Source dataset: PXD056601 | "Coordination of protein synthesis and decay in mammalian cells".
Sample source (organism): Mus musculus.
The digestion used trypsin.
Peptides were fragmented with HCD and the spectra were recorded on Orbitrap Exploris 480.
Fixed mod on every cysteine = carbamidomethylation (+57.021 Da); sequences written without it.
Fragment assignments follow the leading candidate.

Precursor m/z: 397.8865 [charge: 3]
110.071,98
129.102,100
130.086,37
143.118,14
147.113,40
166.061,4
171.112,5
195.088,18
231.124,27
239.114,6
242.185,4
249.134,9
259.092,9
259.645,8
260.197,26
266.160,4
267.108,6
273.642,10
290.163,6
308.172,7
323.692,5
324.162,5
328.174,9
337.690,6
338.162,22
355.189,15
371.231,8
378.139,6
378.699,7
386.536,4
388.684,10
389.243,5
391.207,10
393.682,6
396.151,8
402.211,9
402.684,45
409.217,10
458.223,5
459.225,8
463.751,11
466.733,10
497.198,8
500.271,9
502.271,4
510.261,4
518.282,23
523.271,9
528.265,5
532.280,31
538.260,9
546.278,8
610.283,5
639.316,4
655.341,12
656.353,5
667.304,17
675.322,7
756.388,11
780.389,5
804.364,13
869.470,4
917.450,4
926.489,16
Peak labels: 129.102 y_1-H2O; 110.071 imm H; 147.113 y_1; 130.086 y_1-NH3; 532.280 y_9^2+; 260.197 y_2; 518.282 y_4; 195.088 int(HG); 926.489 y_8; 355.189 y_9^3+; 143.118 int(GL-CO); 655.341 y_5; 463.751 y_8^2+; 756.388 y_6; 409.217 int(HGLT); 466.733 b_8^2+; 402.211 b_7^2+; 523.271 b_9^2+; 500.271 y_4-H2O; 328.174 y_5^2+; 259.092 int(EE); 249.134 b_2-NH3; 396.151 int(HEE); 371.231 y_3-H2O; 259.645 y_4^2+; 497.198 int(THEE); 378.699 y_6^2+; 308.172 int(HGL); 267.108 int(HE); 239.114 int(TH); 337.690 b_6^2+; 378.139 int(HEE-H2O); 458.223 b_8-NH3^2+; 389.243 y_3; 171.112 int(GL); 242.185 y_2-H2O; 266.160 b_2; 869.470 y_7
Possible sequences: {"KHGLTHEELK": "99%"}
Modified residues: none | Elemental formula: C52H86N16O16 | Monoisotopic mass: 1190.6408 Da | Error: -2.6 ppm | Share of listed intensity explained: 71% | Organism: Mus musculus